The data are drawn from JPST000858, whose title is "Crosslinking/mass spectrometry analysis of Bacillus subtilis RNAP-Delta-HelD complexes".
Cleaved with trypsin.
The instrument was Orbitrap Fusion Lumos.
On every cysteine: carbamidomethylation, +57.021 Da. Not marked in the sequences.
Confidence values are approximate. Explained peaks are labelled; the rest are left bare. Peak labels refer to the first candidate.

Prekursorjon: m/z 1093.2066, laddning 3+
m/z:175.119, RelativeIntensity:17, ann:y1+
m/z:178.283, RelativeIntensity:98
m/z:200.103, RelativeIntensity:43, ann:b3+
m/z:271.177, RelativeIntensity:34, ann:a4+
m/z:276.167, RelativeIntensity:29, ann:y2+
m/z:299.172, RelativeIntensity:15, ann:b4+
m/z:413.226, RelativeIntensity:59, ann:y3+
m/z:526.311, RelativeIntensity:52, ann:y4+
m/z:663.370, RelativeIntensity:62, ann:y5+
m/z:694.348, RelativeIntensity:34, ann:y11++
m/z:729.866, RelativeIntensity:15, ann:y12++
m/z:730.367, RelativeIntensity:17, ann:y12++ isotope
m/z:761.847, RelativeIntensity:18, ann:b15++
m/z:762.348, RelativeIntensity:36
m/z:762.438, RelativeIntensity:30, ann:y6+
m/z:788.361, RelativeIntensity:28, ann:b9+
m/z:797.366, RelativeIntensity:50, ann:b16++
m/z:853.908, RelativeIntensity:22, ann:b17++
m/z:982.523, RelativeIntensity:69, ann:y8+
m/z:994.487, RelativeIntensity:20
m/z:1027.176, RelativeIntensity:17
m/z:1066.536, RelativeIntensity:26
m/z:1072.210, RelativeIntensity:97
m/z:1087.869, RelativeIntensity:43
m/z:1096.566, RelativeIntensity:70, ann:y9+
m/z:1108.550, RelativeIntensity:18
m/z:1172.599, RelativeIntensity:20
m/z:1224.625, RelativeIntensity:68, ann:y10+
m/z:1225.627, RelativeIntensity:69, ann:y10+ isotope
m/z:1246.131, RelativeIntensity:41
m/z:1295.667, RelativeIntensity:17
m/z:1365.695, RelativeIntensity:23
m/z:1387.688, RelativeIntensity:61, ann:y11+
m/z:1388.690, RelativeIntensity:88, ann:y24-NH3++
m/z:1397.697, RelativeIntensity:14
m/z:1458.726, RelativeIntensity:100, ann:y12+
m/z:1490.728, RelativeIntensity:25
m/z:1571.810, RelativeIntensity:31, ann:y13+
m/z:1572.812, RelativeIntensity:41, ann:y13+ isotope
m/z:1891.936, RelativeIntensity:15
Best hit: AGAVGEGM[+15.9949]VFKNTDEALLAYQNGYVHLHTR (99%)
Precursor mass error: -0.2 ppm | Bond coverage: 17 of 29 | Observed mass: 3276.598 Da | Stretches of unproven order: A1-A3, G5-V9, F10-E15, G23-Y24